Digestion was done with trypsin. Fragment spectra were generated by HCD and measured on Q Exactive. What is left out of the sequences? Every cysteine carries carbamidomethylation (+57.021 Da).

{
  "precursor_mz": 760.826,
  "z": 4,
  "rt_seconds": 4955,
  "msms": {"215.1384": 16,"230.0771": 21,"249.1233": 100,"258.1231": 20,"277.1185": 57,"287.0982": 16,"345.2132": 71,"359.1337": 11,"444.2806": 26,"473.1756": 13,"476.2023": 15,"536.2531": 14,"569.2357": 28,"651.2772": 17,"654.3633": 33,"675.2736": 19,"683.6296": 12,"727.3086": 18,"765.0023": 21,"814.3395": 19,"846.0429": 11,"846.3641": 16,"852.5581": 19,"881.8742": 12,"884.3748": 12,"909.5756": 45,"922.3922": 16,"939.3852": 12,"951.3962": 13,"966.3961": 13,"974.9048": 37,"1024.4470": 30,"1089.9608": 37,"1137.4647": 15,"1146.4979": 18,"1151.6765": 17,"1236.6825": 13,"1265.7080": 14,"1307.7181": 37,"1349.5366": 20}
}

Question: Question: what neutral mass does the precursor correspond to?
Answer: The neutral mass is 3039.275 Da, from (m/z − 1.00728) × 4.

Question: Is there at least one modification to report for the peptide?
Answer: No reportable modification.

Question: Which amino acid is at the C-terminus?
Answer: Lysine, written K.

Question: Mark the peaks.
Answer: 230.0771 int. ND | 249.1233 a2 | 277.1185 b2 | 287.0982 int. NDG | 359.1337 int. DGW | 473.1756 int. NDGW | 476.2023 y8++ | 536.2531 y5 | 569.2357 y10++ | 651.2772 y6 | 675.2736 y12++ | 814.3395 y7 | 846.3641 b15++ | 881.8742 y16++ | 939.3852 y17++ | 951.3962 y8 | 966.3961 y18-NH3++ | 974.9048 y18++ | 1024.4470 y19++ | 1089.9608 y20++ | 1137.4647 y10 | 1146.4979 y21++ | 1349.5366 y12

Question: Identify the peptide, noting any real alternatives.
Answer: FENDGWLMVADNKGNPDGEHYDATCGK - very strong, 99%

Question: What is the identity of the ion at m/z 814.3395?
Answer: m/z 814.3395 is assigned as y7, that is, the last 7 residues (YDATCGK), charge 1+.

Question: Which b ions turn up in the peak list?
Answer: b2 and b15.